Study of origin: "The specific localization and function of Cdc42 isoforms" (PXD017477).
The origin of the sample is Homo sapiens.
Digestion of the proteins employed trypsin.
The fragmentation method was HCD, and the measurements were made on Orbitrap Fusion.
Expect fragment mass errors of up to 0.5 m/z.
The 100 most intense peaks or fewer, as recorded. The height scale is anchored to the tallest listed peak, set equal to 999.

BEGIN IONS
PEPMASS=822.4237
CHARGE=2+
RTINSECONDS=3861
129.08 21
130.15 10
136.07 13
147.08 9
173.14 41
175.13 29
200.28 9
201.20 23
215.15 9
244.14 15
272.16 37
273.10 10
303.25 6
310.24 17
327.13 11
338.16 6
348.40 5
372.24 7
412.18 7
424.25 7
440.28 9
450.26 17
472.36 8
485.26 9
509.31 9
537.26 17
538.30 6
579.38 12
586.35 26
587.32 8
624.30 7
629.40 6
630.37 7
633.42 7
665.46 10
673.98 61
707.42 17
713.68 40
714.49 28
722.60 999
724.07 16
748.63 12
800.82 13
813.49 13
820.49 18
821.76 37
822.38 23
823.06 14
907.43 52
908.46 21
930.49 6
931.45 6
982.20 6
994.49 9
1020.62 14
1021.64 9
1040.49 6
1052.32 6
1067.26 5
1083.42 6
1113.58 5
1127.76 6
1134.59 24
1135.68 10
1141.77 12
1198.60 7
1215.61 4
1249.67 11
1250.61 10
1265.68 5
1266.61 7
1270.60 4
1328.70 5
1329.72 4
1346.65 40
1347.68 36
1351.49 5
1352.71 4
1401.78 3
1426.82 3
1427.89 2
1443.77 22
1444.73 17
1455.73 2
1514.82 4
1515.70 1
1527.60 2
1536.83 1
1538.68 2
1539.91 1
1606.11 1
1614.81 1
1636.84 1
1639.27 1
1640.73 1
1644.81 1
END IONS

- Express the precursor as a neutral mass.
  It is 1642.833 Da, since (m/z − 1.00728) × 2 gives that value.

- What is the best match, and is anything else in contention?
  SIPPDNLSIQEFQR (high)

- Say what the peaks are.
  - 173.14: a2
- 175.13: y1
- 201.20: b2
- 673.98: y11^2
- 722.60: y12^2
- 907.43: y7
- 908.46: y7 iso1
- 1134.59: y9
- 1135.68: y9 iso1
- 1346.65: y11
- 1347.68: y11 iso1
- 1443.77: y12
- 1444.73: y12 iso1